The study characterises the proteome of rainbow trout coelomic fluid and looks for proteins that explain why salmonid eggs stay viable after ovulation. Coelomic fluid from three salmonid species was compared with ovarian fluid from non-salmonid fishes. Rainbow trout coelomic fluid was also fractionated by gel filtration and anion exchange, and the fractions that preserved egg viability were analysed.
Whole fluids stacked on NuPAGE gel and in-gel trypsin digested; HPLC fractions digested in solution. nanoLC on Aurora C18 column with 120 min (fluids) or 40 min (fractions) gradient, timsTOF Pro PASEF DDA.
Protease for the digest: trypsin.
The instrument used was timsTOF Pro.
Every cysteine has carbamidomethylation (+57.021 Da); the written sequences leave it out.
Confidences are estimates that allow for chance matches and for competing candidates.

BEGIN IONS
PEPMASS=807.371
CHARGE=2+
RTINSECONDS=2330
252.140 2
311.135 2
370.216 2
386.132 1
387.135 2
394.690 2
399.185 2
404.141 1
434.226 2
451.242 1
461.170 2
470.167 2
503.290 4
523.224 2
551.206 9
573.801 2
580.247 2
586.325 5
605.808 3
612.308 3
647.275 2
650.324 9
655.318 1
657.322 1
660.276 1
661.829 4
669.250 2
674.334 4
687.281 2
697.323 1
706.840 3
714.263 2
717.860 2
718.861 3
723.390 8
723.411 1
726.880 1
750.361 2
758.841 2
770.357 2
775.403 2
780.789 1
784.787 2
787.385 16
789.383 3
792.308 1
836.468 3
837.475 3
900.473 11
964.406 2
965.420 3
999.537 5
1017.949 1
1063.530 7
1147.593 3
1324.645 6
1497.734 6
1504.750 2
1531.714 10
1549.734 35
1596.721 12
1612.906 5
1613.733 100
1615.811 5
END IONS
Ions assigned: b(4)-H2O = 386.132, b(4) = 404.141, y(4) = 503.290, b(5) = 551.206, y(9)-CH4SO²⁺ = 573.801, y(5)-CH4SO = 586.325, y(9)²⁺ = 605.808, y(5) = 650.324, y(11)-H2O²⁺ = 697.323, b(6) = 714.263, y(6)-CH4SO = 723.390, y(6)-NH3 = 770.357, y(6) = 787.385, y(7)-CH4SO = 836.468, y(7) = 900.473, b(8) = 964.406, y(8)-CH4SO = 999.537, y(8) = 1063.530, y(10) = 1324.645, prec = 1613.733
Peptide: DSSNFYLHM(ox)SQLR, very high, 99%
PTMs: oxidation on M9
Share of listed intensity explained: 57%
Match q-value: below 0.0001
Neutral mass: 1612.727 Da
Order not shown by the fragments: D1-S3, S10-R13